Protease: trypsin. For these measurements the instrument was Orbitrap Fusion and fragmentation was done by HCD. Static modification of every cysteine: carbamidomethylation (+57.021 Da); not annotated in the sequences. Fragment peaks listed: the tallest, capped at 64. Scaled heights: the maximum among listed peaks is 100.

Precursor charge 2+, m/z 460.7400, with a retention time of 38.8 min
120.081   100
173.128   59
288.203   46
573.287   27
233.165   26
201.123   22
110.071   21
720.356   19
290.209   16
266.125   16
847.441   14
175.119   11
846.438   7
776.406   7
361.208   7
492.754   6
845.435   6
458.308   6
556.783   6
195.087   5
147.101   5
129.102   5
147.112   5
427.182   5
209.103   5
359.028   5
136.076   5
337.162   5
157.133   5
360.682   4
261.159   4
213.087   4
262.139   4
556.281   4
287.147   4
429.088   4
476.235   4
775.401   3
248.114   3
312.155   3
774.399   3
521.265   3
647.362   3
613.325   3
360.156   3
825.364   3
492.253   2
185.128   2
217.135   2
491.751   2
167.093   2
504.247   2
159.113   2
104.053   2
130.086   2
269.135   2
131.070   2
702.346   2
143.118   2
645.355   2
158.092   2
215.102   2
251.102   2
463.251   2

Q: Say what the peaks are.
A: 147.112 = y_1 +K, 262.139 = y_2 +D, 361.208 = y_3 +V, 476.235 = y_4 +D, 573.287 = y_5 +P, 287.147 = y_5++, 720.356 = y_6 +F, 360.682 = y_6++, 201.123 = b_2 +SL, 129.102 = y_1-H2O, 130.086 = y_1-NH3, 702.346 = y_6-H2O, 173.128 = a_2, 213.087 = PD internal, 215.102 = DV internal, 233.165 = LF-CO internal, 261.159 = LF internal, 312.155 = PDV internal, 360.156 = FPD internal, 427.182 = PDVD internal, 120.081 = F immonium

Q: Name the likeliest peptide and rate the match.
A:
1. SLFPDVDK: 99%

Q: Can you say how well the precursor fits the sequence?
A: The mass error is +0.4 ppm, as the calculated m/z is 460.7398.

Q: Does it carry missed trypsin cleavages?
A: Count: 0.